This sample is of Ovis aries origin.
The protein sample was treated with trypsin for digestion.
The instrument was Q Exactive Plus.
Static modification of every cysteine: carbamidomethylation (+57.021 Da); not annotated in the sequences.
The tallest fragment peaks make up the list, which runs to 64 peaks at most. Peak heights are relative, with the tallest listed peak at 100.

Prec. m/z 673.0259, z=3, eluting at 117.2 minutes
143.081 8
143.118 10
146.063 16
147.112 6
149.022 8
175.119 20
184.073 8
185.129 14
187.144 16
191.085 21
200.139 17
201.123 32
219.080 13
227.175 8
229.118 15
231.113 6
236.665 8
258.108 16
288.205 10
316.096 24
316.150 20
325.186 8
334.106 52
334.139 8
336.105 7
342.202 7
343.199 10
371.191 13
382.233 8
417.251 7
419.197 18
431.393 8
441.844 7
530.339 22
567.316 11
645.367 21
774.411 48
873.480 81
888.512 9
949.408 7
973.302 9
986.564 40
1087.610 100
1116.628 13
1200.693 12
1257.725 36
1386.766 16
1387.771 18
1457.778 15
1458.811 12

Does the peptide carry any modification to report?
No reportable modification.

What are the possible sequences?
MSDILAEGITIVEDINKR
Est. probability: 0.99

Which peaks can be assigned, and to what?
[(175.119, "y1"), (185.129, "LA internal"), (191.085, "a2"), (201.123, "DI-CO internal"), (219.080, "b2"), (227.175, "IL internal"), (229.118, "DI internal"), (258.108, "AEG internal"), (316.096, "b3-H2O"), (316.150, "SDI internal"), (334.106, "b3"), (342.202, "DIL internal"), (371.191, "LAEG internal"), (530.339, "y4"), (645.367, "y5"), (774.411, "y6"), (873.480, "y7"), (986.564, "y8"), (1087.610, "y9"), (1200.693, "y10"), (1257.725, "y11"), (1386.766, "y12"), (1387.771, "y12+i")]

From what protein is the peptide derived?
Syntaxin-binding protein 2 (JEQ12_016373, A0A836D2X3), residues 47 to 64; the same sequence is also encoded elsewhere (other genes: 1).